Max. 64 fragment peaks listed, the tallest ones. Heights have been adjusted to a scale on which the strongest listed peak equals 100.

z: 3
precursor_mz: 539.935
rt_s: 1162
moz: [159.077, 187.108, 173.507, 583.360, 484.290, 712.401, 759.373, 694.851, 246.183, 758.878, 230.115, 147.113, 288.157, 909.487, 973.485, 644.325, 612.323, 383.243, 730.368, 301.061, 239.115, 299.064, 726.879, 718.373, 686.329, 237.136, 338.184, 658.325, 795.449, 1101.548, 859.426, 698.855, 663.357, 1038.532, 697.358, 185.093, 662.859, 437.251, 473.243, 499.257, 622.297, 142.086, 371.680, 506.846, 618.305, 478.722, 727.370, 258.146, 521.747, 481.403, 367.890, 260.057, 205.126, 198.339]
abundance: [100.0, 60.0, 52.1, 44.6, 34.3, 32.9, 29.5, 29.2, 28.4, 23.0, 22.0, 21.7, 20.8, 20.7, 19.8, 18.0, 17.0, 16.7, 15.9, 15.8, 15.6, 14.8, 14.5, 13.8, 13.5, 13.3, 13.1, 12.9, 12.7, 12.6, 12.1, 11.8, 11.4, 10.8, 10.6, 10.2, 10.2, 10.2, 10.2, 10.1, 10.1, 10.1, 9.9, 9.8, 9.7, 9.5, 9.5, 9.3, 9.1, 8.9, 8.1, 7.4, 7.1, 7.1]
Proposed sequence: TGATK[Carboxymethyl]QNM[Oxidation]EVTHVK
Posterior probability: 75%
Close rivals: none
Fragment annotation:
147.113: y1+
159.077: b2+
230.115: b3+
237.136: internal HV
239.115: internal TH
246.183: y2+
288.157: internal TK[Carboxymethyl]
338.184: internal VTH
371.680: b7-NH3++
383.243: y3+
437.251: internal VTHV
484.290: y4+
499.257: b5-H2O+
583.360: y5+
612.323: y10-CH4SO++
644.325: y10++
686.329: y11-NH3++
694.851: y11++
712.401: y6+
726.879: y13-CH4SO++
730.368: y12++
758.878: y13++
759.373: b7+
909.487: y8-CH4SO+
973.485: y8+
1101.548: y9+

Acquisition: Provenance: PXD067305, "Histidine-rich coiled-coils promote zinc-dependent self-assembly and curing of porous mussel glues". Source organism: Mytilus edulis. Proteolysis was carried out with trypsin. Instrument for these spectra: Orbitrap Fusion.